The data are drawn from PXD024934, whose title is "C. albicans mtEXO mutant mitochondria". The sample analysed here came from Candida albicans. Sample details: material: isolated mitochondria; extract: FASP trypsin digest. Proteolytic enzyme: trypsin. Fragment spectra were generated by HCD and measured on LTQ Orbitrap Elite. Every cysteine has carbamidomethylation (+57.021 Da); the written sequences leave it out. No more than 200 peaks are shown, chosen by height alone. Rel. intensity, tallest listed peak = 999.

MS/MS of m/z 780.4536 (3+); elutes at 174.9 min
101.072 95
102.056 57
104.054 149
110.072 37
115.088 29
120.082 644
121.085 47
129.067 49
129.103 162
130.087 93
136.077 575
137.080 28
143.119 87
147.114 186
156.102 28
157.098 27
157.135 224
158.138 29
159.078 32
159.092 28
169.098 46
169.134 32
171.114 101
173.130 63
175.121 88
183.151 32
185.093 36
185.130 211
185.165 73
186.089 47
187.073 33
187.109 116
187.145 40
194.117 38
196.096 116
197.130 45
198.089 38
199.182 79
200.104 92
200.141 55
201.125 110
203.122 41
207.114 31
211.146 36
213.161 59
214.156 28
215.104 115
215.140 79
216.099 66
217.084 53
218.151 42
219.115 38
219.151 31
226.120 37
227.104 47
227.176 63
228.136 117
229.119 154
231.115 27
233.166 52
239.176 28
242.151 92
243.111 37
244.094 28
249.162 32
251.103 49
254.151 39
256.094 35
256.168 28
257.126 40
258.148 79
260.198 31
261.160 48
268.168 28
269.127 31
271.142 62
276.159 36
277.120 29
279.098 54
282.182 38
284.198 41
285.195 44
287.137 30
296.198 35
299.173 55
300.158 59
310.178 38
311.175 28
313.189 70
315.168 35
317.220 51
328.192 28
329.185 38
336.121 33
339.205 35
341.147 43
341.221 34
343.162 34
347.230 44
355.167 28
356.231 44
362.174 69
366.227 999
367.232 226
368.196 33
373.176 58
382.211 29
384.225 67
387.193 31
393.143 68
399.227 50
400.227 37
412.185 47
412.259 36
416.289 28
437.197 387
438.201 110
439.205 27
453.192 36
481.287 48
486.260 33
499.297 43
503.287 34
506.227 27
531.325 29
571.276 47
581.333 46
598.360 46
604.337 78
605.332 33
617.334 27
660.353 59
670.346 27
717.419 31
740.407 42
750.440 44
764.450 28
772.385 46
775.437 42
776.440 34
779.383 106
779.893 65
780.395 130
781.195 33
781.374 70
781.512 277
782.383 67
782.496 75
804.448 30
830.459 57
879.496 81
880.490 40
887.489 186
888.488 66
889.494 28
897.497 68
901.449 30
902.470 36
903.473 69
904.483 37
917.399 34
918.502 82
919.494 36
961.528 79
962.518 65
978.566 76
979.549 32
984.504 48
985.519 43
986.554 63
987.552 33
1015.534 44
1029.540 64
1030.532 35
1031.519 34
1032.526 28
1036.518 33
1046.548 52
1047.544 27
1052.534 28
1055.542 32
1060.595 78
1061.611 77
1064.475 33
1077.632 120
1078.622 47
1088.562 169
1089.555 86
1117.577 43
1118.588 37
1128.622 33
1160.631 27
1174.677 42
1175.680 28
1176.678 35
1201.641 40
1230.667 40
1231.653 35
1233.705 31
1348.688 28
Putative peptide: LANTVVIADIVALQNSITNLEK
Conf.: probable, 90%
Chemical formula: C103H179N27O34
Calculated monoisotopic mass: 2338.3108 Da
Cleavages seen: 15 of 21
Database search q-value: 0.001
From protein: Uncharacterized protein (CAALFM_C502580WA, Q5AGA8)
Species: Candida albicans
Order not shown by the fragments: L1-A2, T4-V5, I7-A8, I10-V11, A12-L13, N19-L20
Assignments:
101.072	immonium Q
102.056	immonium E
129.103	y1-H2O
130.087	y1-NH3
147.114	y1
157.135	a2
158.138	a2 13C
185.130	b2
258.148	y2-H2O
276.159	y2
299.173	b3
382.211	b4-H2O
481.287	b5-H2O
486.260	y4-NH3
499.297	b5
503.287	y4
581.333	b6-NH3
598.360	b6
604.337	y5
717.419	y6
782.496	b8
804.448	y7
879.496	b9-H2O
897.497	b9
918.502	y8
1029.540	y9-NH3
1046.548	y9
1047.544	y9 13C
1230.667	y11